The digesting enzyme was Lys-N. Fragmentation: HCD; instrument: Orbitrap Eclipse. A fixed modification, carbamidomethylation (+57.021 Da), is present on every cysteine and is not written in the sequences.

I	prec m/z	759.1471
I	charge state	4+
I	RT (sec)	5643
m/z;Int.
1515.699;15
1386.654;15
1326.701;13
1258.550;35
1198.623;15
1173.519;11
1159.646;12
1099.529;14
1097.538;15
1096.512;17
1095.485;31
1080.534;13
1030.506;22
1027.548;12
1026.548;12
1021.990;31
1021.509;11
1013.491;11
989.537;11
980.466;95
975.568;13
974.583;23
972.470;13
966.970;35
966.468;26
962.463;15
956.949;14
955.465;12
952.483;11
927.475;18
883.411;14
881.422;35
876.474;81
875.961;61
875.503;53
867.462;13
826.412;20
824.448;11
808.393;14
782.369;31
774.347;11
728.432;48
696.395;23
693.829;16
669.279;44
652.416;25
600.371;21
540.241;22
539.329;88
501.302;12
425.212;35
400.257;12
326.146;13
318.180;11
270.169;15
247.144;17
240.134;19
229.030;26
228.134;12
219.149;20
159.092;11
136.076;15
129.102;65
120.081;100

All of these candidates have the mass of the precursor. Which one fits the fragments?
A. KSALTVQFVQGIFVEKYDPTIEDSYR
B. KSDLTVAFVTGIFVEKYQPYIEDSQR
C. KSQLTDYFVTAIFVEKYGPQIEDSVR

Selected: A, KSALTVQFVQGIFVEKYDPTIEDSYR. Compare the matched b and y ions: 23 for A, 0 for B and 0 for C.

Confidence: very high
Interpreted peaks:
120.081 → F immonium
136.076 → Y immonium
219.149 → internal FV-CO
228.134 → internal VQ
247.144 → internal FV
318.180 → internal GIF
326.146 → y5-H2O²⁺
400.257 → b4
425.212 → y3
501.302 → b5
540.241 → y4
600.371 → b6
669.279 → y5
693.829 → y11²⁺
728.432 → b7
782.369 → y6
824.448 → b15²⁺
875.503 → b8
881.422 → y14²⁺
883.411 → y7
962.463 → y8-H2O
966.468 → y16²⁺
966.970 → y16²⁺+i
974.583 → b9
980.466 → y8
1021.509 → y17-H2O²⁺
1021.990 → y17-NH3²⁺
1027.548 → b18²⁺
1030.506 → y17²⁺
1095.485 → y9
1159.646 → b11
1258.550 → y10
1386.654 → y11
1515.699 → y12